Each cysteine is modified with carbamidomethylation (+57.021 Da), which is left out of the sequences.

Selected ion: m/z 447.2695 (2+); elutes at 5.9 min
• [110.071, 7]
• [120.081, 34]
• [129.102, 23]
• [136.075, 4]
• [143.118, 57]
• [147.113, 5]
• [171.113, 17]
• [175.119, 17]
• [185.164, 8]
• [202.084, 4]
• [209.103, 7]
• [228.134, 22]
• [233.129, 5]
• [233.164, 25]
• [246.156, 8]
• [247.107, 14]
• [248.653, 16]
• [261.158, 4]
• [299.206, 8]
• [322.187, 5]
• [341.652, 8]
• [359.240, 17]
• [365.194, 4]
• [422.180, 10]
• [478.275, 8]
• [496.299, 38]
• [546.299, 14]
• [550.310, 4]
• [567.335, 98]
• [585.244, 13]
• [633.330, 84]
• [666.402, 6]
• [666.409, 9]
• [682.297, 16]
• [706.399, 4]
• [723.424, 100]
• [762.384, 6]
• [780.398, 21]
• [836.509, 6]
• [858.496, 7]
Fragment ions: 110.071 [H immonium]; 143.118 [a2]; 171.113 [b2]; 175.119 [y1]; 209.103 [internal-AH]; 228.134 [b3]; 246.156 [y2]; 248.653 [y4^2+]; 322.187 [internal-AHL]; 359.240 [y3]; 365.194 [internal-GVAH]; 496.299 [y4]; 550.310 [y5-17]; 567.335 [y5]; 666.402 [y6]; 706.399 [y7-17]; 723.424 [y7]; 836.509 [y8]
Top candidate: GLGVAHLAR (secure)
Monoisotopic mass: 892.5243 Da
Precursor mass error: +0.2 ppm
Neutral mass: 892.524 Da
Order not fixed by the main ion series: none

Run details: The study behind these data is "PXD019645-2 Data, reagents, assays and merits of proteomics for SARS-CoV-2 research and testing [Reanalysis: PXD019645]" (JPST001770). Protease used: trypsin. Instrument of acquisition: Orbitrap Fusion Lumos.